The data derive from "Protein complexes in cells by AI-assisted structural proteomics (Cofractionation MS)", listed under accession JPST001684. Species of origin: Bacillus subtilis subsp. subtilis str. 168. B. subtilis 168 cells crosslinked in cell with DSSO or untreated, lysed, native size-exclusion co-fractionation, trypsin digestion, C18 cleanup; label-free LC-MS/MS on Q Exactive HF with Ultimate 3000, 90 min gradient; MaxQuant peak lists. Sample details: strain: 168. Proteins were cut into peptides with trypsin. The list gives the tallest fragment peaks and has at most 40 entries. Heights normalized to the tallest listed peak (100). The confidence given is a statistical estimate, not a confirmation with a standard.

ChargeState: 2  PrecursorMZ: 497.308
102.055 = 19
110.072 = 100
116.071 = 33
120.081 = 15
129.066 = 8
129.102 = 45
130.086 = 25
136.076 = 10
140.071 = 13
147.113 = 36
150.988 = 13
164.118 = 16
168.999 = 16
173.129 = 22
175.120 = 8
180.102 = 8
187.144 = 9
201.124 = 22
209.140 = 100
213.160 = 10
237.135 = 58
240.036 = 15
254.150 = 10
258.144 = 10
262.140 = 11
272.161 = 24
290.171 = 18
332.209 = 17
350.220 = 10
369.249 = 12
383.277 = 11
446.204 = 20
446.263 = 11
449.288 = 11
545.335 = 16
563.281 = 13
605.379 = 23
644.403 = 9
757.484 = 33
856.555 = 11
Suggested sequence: HVLVVGVE[+14.0157]K (highly likely, 90%)
Mods: methylation on E8 | Calculated mass: 992.6019 Da | Protein's organism: Bacillus subtilis | Residues the ladder does not order: none
Interpreted peaks:
110.072 immonium H
129.102 y1-H2O
130.086 y1-NH3
147.113 y1
209.140 a2
213.160 internal-VL
237.135 b2
272.161 y2-H2O
290.171 y2
332.209 b3-H2O
350.220 b3
369.249 internal-LVVG
446.263 y4
449.288 b4
545.335 y5
605.379 b6
644.403 y6
757.484 y7
856.555 y8